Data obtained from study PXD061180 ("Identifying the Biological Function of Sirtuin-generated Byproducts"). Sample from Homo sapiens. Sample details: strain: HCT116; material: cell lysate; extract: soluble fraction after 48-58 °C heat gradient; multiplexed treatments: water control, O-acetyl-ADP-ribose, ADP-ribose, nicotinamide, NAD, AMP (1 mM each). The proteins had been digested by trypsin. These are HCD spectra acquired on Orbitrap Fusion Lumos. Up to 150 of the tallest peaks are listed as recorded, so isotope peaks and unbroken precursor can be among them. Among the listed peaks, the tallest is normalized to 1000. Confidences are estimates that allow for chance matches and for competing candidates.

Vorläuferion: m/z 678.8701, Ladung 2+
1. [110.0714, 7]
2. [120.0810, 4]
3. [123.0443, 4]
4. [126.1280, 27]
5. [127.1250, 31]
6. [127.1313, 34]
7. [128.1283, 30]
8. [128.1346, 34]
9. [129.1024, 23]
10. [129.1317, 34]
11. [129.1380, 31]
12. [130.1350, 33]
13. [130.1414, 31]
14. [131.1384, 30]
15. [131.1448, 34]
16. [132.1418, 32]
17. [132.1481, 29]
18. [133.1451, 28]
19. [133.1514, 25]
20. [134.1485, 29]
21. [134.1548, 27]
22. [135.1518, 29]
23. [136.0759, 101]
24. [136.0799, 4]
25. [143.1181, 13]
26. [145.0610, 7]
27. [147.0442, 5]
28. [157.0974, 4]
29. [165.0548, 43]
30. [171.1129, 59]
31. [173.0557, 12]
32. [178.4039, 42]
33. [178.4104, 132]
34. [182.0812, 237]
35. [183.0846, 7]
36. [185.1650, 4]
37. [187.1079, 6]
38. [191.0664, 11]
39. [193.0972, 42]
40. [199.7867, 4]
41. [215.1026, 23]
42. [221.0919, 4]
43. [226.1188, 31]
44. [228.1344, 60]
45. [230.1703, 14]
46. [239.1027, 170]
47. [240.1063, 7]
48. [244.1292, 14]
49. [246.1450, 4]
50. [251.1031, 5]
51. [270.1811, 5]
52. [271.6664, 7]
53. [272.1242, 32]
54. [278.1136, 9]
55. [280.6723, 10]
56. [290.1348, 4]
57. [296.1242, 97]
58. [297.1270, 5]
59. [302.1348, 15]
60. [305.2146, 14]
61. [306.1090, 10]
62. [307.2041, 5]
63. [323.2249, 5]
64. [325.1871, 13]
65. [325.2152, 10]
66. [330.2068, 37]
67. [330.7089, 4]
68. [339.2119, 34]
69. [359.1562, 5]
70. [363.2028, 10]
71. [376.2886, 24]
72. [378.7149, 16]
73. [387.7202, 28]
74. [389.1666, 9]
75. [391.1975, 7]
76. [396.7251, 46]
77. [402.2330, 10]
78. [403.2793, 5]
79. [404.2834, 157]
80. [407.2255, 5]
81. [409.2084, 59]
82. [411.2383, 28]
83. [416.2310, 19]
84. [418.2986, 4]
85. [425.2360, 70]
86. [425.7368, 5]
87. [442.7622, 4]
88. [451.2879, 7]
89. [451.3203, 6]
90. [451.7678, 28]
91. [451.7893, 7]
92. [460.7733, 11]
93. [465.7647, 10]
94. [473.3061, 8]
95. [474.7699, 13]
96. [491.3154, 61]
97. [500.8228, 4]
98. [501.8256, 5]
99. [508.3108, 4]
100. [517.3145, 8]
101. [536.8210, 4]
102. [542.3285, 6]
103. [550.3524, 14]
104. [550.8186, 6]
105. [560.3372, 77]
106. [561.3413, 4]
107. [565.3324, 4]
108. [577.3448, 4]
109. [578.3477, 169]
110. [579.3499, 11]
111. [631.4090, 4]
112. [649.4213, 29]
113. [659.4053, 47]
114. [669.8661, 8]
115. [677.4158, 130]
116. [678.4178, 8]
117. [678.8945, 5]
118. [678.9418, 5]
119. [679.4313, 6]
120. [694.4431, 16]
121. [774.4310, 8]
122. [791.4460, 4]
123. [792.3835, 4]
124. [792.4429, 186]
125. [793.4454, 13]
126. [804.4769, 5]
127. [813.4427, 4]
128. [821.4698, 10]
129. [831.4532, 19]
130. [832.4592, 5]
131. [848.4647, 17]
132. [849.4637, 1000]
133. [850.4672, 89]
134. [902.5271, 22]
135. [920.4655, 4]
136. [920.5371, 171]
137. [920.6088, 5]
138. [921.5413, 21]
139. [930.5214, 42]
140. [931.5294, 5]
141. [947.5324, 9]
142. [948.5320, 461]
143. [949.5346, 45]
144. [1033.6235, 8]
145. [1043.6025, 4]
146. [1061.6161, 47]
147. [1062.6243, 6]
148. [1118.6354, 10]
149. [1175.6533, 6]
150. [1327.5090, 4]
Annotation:
126.1280  tag reporter
127.1250  tag reporter
127.1313  tag reporter
128.1283  tag reporter
128.1346  tag reporter
129.1024  GV-CO internal
129.1317  tag reporter
129.1380  tag reporter
130.1350  tag reporter
130.1414  tag reporter
131.1384  tag reporter
131.1448  tag reporter
132.1418  tag reporter
132.1481  tag reporter
133.1451  tag reporter
133.1514  tag reporter
134.1485  tag reporter
134.1548  tag reporter
135.1518  tag reporter
136.0759  immonium Y
143.1181  LG-CO internal
145.0610  DG-CO internal
157.0974  GV internal
171.1129  LG internal
173.0557  DG internal
182.0812  y1
183.0846  y1+i
187.1079  SV internal
215.1026  VD internal
221.0919  y2-H2O
228.1344  LGG internal
239.1027  y2
240.1063  y2+i
270.1811  GVL internal
272.1242  VDG internal
278.1136  y3-H2O
296.1242  y3
297.1270  y3+i
302.1348  SVD internal
305.2146  whole tag
359.1562  SVDG internal
376.2886  a1
389.1666  SSVD internal
391.1975  y4-H2O
404.2834  b1
409.2084  y4
473.3061  b2-H2O
491.3154  b2
550.3524  a3
560.3372  b3-H2O
561.3413  b3-H2O+i
578.3477  b3
579.3499  b3+i
659.4053  b4-H2O
669.8661  p-H2O^2
774.4310  b5-H2O
792.4429  b5
793.4454  b5+i
821.4698  a6
831.4532  b6-H2O
832.4592  b6-H2O+i
849.4637  b6
850.4672  b6+i
920.5371  a7
921.5413  a7+i
930.5214  b7-H2O
931.5294  b7-H2O+i
948.5320  b7
949.5346  b7+i
1033.6235  a8
1043.6025  b8-H2O
1061.6161  b8
1062.6243  b8+i
1118.6354  b9
1175.6533  b10
Suggested sequence: (tmtpro)-VSSVDGVLGGY (prob. 99%)
Calculated mass: 1355.7257 Da
Intensity explained: 79%
Cleavages seen: 9 of 10
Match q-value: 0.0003
Source protein: Retinoblastoma-associated protein (RB1, P06400)
Location: 81-91
Species: Homo sapiens
Observed mass: 1355.726 Da
Termini: one end was not made by the enzyme